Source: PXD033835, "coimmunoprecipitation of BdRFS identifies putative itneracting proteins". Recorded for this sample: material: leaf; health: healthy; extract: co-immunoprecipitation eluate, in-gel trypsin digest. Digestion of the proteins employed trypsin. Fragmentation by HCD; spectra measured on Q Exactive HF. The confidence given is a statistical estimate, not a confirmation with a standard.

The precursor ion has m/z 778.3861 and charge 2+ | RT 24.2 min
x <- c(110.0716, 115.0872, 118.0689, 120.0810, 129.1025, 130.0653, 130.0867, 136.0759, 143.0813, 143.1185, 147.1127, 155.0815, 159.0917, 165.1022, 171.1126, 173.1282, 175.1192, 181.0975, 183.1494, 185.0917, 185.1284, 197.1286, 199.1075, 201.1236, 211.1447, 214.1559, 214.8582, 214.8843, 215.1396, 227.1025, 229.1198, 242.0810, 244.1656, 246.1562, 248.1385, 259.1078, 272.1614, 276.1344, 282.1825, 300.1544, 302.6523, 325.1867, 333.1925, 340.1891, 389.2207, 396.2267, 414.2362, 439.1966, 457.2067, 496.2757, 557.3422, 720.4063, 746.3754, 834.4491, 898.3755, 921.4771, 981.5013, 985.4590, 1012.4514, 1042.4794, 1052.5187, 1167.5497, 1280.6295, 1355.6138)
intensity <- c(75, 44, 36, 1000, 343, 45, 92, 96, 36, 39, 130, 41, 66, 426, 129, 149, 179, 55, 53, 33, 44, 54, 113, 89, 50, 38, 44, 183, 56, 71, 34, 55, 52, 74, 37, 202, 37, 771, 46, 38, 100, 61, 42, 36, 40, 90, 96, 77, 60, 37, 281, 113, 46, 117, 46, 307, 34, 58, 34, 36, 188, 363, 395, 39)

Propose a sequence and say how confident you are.
FQIDMSNYPTLAR - 99%

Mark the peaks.
* 175.1192 = y1
* 246.1562 = y2
* 557.3422 = y5
* 720.4063 = y6
* 834.4491 = y7
* 921.4771 = y8
* 1052.5187 = y9
* 1167.5497 = y10
* 1280.6295 = y11
* 276.1344 = b2
* 389.2207 = b3
* 259.1078 = b2-NH3
* 248.1385 = a2
* 171.1126 = int(PT-CO)
* 181.0975 = int(PT-H2O)
* 185.1284 = int(LA)
* 197.1286 = int(TL-H2O)
* 199.1075 = int(PT)
* 201.1236 = int(ID-CO)
* 215.1396 = int(TL)
* 229.1198 = int(ID)
* 120.0810 = immonium F
* 136.0759 = immonium Y

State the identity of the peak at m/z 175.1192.
m/z 175.1192, ion y1, the last residue (R), charge 1+.